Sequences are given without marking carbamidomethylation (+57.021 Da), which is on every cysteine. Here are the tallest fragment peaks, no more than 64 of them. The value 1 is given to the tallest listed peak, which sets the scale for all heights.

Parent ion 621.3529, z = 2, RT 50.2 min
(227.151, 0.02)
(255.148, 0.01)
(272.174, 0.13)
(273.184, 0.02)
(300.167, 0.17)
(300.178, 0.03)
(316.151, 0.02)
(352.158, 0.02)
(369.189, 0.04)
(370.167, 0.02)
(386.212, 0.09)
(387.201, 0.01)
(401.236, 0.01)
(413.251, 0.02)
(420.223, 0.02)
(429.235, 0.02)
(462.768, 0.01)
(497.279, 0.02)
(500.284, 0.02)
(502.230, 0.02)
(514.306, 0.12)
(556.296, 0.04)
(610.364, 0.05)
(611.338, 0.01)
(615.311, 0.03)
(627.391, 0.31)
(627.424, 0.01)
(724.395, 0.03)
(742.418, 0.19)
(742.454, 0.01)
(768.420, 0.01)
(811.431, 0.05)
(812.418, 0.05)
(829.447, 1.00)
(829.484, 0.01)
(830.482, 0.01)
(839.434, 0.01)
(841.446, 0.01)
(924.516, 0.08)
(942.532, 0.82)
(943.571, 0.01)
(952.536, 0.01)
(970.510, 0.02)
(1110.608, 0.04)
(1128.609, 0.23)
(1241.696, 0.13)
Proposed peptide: LWISDLKPNR
Estimated probability: 0.99
Modified residues: none; Molecular formula: C57H92N16O15; Mass error: -1.3 ppm; Bond coverage: 7 of 9; Precursor neutral mass: 1240.691 Da; Order not shown by the fragments: P8-R10
Identified fragments:
272.174 a2
300.167 b2
316.151 int. ISD
369.189 y3-NH3
386.212 y3
387.201 int. WIS
413.251 b3
429.235 int. ISDL
462.768 y8-H2O++
497.279 y4-NH3
500.284 b4
502.230 int. WISD
514.306 y4
556.296 y9-NH3++
610.364 y5-NH3
615.311 b5
627.391 y5
742.418 y6
811.431 y7-H2O
812.418 y7-NH3
829.447 y7
924.516 y8-H2O
942.532 y8
1110.608 y9-H2O
1128.609 y9
1241.696 prec

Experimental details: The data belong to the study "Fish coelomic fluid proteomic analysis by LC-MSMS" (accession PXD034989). The proteins were cleaved with trypsin. The measurements were made on timsTOF Pro.